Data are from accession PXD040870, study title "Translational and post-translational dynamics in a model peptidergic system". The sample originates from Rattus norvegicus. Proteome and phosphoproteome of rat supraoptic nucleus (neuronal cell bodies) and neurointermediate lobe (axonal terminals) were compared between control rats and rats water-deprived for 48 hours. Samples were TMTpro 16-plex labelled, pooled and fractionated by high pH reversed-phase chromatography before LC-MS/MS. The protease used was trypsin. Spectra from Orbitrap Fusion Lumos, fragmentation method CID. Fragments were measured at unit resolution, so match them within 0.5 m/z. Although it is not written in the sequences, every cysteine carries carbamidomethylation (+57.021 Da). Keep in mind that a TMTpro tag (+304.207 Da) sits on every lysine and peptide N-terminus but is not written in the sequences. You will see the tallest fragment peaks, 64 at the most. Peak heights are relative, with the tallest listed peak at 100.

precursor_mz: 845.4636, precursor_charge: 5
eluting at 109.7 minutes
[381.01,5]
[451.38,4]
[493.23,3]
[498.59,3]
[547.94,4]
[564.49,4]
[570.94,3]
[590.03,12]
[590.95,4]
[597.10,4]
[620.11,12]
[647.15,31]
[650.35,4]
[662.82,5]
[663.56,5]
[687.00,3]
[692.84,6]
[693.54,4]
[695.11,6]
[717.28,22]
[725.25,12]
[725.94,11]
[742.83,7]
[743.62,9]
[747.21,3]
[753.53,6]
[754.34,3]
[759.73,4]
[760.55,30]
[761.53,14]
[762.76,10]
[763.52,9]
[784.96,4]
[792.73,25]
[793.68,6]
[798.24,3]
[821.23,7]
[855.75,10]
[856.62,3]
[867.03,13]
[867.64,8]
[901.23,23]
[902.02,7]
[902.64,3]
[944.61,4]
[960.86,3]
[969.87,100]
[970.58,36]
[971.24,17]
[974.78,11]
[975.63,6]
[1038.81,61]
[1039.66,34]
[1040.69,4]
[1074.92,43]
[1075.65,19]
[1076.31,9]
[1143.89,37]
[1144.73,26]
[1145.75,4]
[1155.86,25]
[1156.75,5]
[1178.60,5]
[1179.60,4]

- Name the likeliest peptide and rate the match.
  KTEEDLCVGCFQPIPMDSSDLKPVLK, confident

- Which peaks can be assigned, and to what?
  451.38 = y1, 564.49 = y2, 663.56 = y3, 760.55 = y4, 761.53 = y4 M+1, 792.73 = b8 2+, 855.75 = y10 2+, 901.23 = b10 2+, 969.87 = y12 2+, 974.78 = b11 2+, 1038.81 = b12 2+, 1074.92 = y14 2+, 1143.89 = b14 2+

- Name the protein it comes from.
  T-kininogen 1 (Map1, P01048), residues 135 to 160 (shared; other genes: 4).